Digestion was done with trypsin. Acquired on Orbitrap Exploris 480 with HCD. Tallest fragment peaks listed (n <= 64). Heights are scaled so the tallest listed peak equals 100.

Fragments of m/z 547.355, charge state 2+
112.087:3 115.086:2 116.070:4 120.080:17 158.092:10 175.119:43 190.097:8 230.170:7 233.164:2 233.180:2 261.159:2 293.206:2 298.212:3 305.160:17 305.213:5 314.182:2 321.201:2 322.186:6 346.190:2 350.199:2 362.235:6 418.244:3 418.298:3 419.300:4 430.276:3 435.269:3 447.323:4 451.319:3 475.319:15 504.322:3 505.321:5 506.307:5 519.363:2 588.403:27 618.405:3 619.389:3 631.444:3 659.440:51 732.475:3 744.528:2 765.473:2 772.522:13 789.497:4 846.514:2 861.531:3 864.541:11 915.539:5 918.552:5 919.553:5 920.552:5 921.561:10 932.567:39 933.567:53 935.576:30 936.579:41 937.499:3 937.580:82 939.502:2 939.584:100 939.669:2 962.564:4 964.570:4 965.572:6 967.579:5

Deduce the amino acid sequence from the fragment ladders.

From precursor m/z 547.355 and charge 2+, the neutral mass comes to 1092.695 Da.

Series: y; read from: C-terminus; start: water plus a proton (19.018):
y1 175.119: +156.101 = R
y2 322.186: +147.067 = F
y3 435.269: +113.083 = L/I
y4 506.307: +71.038 = A
y5 619.389: +113.082 = L/I
y6 732.475: +113.086 = L/I
What remains between the final y ion and the whole peptide (MH+)? 361.23 = G with the terminal +304.21

b ladder as read from the N-terminus, with a proton (1.007) as the base:
b1 362.235: +361.228 = G with the terminal +304.21
b2 475.319: +113.084 = L/I
b3 588.403: +113.084 = L/I
b4 659.440: +71.037 = A
b5 772.522: +113.082 = L/I
From the last b ion to the whole peptide (MH+, less water): 303.17 = maybe F + R; order not shown

The matched peptide is (+304.21)-GILAIFR, calculated mass 1092.698 Da. Caveat: nothing in these steps tells L from I.

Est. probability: 0.99
Annotation: b4 659.440, y1 175.119, b3 588.403, immonium F 120.080, y2-17 305.160, b2 475.319, b5 772.522, y1-17 158.092, y2 322.186, b1 362.235, y4 506.307, intact tag 305.213, a2 447.323, a4 631.444, y3-17 418.244, immonium R-17 112.087, y6 732.475, internal-ILA 298.212, y3 435.269, y5 619.389, a5 744.528